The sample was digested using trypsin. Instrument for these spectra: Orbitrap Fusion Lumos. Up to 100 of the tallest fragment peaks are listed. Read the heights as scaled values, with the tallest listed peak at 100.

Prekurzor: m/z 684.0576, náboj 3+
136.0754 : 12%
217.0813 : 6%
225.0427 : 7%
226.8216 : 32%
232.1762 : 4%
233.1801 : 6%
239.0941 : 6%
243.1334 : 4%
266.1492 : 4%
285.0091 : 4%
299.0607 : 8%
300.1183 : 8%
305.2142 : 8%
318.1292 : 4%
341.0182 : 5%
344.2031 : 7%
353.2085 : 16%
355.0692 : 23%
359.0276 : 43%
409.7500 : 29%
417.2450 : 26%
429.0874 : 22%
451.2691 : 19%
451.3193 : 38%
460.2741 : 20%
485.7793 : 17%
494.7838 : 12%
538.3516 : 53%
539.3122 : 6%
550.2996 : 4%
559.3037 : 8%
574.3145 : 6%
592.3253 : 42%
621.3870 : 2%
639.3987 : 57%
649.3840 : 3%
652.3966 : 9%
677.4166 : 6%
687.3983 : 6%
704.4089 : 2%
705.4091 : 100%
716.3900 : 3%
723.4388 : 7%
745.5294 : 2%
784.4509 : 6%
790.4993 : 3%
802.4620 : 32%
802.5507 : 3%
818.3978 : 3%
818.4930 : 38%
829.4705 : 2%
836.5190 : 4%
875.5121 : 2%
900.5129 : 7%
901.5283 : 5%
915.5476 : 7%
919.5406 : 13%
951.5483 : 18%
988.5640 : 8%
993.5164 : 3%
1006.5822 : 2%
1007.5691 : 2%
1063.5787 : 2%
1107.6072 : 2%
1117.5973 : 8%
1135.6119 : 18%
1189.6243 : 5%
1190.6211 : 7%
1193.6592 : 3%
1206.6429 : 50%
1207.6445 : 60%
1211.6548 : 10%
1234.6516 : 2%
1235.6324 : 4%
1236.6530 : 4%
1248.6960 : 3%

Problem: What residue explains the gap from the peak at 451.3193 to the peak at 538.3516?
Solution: A difference of 87.0323 is observed; it matches serine (S), residue mass 87.0320.

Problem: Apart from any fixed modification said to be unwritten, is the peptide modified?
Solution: Yes. What should be reported: a TMTpro tag on the N-terminus and a TMTpro tag on K13.

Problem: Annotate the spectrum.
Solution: {"Y immonium": 136.08, "int. SE": 217.08, "int. EL": 243.13, "int. TSE-H2O": 300.12, "whole tag": 305.21, "int. TSE": 318.13, "y1": 451.32, "y2": 538.35, "b3-H2O": 574.31, "b3": 592.33, "y3-H2O": 621.39, "y3": 639.40, "a4": 677.42, "b4-H2O": 687.40, "b4": 705.41, "y4-H2O": 784.45, "a5": 790.50, "y4": 802.46, "b5": 818.49, "b6-H2O": 901.53, "y5": 915.55, "b6": 919.54, "b7-H2O": 988.56, "b8-H2O": 1117.60, "b8": 1135.61, "b9": 1248.70}

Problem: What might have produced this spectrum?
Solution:
1. (+304.21)-GETILTSELYTSK(+304.21) - confident

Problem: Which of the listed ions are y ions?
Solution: y1, y2, y3, y4 and y5.

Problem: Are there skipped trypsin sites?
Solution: No missed cleavages.